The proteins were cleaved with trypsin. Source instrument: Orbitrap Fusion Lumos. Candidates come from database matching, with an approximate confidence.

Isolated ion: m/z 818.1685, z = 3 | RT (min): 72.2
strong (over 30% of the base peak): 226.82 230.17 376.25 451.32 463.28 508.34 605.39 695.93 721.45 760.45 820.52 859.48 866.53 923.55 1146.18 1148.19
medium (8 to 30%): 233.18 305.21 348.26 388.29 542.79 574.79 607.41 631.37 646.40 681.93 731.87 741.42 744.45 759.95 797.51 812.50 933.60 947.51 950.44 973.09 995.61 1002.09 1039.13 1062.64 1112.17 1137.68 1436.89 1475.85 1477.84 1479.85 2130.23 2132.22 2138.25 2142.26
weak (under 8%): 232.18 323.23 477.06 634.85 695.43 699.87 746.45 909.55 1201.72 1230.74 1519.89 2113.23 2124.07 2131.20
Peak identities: 760.45 = b9++; 508.34 = y2; 721.45 = y4; 866.53 = b11++; 923.55 = b12++; 376.25 = b1; 820.52 = y5; 859.48 = b6; 451.32 = y1; 695.93 = b8++; 463.28 = b2; 305.21 = intact tag; 797.51 = y9++; 995.61 = y13++; 933.60 = y6; 1039.13 = y14++; 607.41 = y3; 812.50 = parent-NH3+++; 1062.64 = y7; 973.09 = b13++; 646.40 = b7++; 744.45 = b5; 631.37 = b4; 348.26 = a1; 1519.89 = b9
Top candidate: [+304.2071]-ASPALDK[+304.2071]VEIVNVGK[+304.2071]
Match probability: 70%
Close rivals: [+304.2071]-ASPALDK[+304.2071]VELVNVGK[+304.2071] (30%)